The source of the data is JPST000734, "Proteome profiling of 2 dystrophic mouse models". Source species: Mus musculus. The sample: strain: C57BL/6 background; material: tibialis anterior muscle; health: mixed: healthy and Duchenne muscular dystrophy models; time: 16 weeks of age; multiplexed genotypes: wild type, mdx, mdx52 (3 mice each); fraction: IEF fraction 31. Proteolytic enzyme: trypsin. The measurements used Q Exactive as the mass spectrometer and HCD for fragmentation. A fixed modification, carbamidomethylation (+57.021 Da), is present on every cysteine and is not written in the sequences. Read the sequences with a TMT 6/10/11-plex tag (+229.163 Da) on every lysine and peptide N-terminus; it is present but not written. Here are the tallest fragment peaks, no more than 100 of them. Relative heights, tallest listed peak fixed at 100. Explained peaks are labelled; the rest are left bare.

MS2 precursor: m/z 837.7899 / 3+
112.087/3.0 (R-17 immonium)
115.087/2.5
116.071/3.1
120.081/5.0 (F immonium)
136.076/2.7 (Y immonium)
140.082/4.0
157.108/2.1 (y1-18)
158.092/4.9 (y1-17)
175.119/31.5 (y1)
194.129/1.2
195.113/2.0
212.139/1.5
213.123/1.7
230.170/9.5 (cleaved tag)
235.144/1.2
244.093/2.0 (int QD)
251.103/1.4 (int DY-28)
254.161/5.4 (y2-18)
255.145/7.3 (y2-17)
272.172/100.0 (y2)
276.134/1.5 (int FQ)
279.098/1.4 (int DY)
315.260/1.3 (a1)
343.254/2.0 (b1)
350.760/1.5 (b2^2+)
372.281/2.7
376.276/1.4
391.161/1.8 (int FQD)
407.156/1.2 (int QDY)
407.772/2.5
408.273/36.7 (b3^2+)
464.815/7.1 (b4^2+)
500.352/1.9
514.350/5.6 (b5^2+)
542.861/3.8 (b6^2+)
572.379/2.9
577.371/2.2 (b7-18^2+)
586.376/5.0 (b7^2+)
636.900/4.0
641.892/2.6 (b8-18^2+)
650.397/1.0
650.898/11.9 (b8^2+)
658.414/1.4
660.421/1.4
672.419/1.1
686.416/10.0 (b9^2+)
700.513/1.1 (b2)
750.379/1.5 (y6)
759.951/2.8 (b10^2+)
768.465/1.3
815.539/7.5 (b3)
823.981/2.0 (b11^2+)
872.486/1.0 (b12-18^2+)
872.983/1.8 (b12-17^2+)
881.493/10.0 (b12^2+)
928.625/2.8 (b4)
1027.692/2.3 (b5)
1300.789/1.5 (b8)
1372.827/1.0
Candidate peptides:
#1 LKDIVGSEAFQDYVTDPR (99%)
Mods: only the fixed ones
Molecular formula: C107[13C]8H181N25[15N]2O35
Error: +2.2 ppm
Explained intensity: 88%
Cleavages seen: 14 of 17
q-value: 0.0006
Protein match: Ryanodine receptor 1 (Ryr1, E9PZQ0)
Protein positions: 4071-4088
Stretches of unproven order: Y13-D16